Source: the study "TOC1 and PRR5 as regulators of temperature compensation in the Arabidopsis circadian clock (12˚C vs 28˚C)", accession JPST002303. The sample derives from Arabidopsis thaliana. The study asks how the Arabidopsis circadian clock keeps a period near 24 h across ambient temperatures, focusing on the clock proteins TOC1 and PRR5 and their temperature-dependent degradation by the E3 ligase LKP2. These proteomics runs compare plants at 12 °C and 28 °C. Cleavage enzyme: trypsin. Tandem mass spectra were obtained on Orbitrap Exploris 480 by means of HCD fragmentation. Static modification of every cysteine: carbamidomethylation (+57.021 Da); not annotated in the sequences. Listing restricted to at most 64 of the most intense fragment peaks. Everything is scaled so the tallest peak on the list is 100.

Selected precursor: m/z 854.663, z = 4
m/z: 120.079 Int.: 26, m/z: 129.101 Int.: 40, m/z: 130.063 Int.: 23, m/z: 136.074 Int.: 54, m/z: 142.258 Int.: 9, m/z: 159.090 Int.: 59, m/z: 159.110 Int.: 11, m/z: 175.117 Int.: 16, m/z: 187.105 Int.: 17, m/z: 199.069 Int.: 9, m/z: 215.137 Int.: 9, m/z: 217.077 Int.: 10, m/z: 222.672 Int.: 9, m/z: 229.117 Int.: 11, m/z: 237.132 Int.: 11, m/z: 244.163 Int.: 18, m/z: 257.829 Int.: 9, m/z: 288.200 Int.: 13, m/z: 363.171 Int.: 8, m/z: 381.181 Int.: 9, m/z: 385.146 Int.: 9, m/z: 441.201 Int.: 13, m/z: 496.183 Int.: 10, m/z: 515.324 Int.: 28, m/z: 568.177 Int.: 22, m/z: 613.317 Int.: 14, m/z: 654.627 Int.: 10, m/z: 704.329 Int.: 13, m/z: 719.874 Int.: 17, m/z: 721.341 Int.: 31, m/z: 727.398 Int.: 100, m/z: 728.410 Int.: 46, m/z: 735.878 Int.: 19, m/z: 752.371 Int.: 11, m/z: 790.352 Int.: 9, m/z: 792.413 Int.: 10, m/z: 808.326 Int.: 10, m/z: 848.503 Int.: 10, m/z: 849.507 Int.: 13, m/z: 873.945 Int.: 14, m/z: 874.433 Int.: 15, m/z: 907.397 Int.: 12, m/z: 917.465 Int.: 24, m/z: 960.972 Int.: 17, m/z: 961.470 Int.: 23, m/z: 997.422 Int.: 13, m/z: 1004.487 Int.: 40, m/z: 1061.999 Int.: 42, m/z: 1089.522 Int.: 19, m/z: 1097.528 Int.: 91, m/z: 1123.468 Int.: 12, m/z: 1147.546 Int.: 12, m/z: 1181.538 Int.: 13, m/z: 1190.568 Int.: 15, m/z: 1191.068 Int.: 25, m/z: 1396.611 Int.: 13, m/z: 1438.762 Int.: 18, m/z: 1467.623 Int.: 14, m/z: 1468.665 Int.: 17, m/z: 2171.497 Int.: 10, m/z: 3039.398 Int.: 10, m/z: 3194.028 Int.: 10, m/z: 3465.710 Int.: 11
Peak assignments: 175.117 is y1 +R, 288.200 is y2 +L, 515.324 is y4 +NI, 727.398 is y6 +PD, 735.878 is y12++, 792.413 is y13++ +L, 873.945 is y14++ +Y, 917.465 is y15++ +S, 960.972 is y16++ +S, 1004.487 is y17++ +S, 1061.999 is y18++ +D, 1097.528 is y19++ +A, 1190.568 is y21++ +SV, 721.341 is b6, 613.317 is y5-NH3, 441.201 is b4-H2O, 704.329 is b6-NH3, 159.110 is internal SV-CO, 187.105 is internal SV, 136.074 is imm. Y, 159.090 is imm. W, 961.470 is y16++ M+1, 1191.068 is y21++ M+1
First choice: SDKQYVWESVADSSSYLIREETDPDNILR, probability 99%
Chemical formula: C148H227N39O54
Intensity explained: 55%
Cleavages seen: 14 of 28
Stretches of unproven order: S1-V6, W7-E8, S9-V10, I18-D23, P24-D25, N26-I27